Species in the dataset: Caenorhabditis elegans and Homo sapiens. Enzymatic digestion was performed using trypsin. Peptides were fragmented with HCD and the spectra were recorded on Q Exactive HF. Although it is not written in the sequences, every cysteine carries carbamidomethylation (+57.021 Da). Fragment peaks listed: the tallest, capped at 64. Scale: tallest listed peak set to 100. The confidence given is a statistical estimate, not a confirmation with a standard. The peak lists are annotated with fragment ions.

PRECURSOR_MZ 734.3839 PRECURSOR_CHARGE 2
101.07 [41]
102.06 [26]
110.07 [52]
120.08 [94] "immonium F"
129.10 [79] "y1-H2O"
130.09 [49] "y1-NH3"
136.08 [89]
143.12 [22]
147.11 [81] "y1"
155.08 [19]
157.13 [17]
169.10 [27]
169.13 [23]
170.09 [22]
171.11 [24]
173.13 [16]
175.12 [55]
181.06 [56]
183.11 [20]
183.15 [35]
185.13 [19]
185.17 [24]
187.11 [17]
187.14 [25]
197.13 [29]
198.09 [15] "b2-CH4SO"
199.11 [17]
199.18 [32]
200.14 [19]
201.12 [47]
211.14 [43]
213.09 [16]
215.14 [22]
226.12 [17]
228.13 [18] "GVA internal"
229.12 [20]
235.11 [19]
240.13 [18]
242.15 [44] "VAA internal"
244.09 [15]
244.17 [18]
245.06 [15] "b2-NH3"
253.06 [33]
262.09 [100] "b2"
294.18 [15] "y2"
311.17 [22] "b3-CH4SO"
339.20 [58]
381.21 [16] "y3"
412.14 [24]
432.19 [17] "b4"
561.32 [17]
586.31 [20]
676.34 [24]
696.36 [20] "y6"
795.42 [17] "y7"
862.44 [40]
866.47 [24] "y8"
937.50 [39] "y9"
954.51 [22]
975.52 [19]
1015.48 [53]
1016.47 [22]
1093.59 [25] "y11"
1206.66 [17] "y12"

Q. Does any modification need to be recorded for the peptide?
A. Yes. To report: oxidation on M2.

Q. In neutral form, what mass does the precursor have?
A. Result 1466.753 Da; calc: (m/z − 1.00728) × 2.

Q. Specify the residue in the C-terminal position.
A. Lysine, written K.

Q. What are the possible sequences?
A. NM[Oxidation]LGVAAVTDVSFK - firm, 99%

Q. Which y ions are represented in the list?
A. y1, y2, y3, y6, y7, y8, y9, y11 and y12.

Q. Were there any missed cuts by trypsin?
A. Missed sites: 0.

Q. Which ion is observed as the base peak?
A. The peak at m/z 262.09 is assigned to b2, which represents the first 2 residues (NM), charge 1+.